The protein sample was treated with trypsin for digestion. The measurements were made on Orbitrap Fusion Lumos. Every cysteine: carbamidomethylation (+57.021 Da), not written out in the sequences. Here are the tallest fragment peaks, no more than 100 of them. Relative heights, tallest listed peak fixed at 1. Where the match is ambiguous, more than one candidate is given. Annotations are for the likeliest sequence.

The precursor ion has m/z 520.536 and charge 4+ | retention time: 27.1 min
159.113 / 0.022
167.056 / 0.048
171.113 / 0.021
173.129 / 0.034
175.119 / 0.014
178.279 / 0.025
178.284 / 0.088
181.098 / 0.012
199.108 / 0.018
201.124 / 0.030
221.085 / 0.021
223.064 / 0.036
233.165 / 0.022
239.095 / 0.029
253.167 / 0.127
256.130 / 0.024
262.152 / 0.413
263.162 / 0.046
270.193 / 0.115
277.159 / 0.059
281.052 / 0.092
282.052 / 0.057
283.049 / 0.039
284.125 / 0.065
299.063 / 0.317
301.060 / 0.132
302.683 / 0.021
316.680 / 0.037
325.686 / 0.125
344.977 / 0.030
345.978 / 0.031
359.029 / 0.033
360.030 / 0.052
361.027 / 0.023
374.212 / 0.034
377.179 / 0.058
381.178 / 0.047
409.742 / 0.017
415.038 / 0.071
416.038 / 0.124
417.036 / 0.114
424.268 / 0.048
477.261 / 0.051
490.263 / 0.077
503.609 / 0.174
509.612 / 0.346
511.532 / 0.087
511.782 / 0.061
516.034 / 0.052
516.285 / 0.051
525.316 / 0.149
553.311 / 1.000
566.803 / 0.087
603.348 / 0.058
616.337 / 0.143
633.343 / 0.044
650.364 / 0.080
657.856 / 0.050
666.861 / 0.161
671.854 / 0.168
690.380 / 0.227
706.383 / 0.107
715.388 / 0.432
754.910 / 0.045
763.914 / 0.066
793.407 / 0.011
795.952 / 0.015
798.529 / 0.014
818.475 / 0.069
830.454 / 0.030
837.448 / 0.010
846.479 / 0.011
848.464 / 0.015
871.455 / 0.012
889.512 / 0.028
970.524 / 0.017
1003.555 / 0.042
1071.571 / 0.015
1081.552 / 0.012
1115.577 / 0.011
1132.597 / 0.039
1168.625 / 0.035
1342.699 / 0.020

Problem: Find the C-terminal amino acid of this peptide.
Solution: The residue is arginine (R).

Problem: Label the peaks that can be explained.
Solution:
175.119 y1
262.152 y2
377.179 y3
490.263 y4
603.348 y5
690.380 y6
818.475 y7
409.742 y7(2+)
889.512 y8
1003.555 y9
1132.597 y10
566.803 y10(2+)
616.337 y11(2+)
666.861 y12(2+)
715.388 y13(2+)
477.261 y13(3+)
763.914 y14(2+)
509.612 y14(3+)
270.193 b2
424.268 b4
553.311 b5
277.159 b5(2+)
650.364 b6
325.686 b6(2+)
374.212 b7(2+)
848.464 b8
1115.577 y10-17
657.856 y12-18(2+)
706.383 y13-18(2+)
754.910 y14-18(2+)
253.167 b2-17
633.343 b6-17
316.680 b6-18(2+)
830.454 b8-18
525.316 a5
516.034 prec-18(4+)
516.285 prec-17(4+)
171.113 PT-28 internal
173.129 TV-28 internal
181.098 PT-18 internal
199.108 PT internal
201.124 TV internal
284.125 PGE internal
381.178 PGEP internal

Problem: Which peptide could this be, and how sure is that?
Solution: LRPGEPPTVENAKSLLDSR
Est. probability: 0.99

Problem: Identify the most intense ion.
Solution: m/z 553.311 is due to b5, that is, the first 5 residues (LRPGE), charge 1+.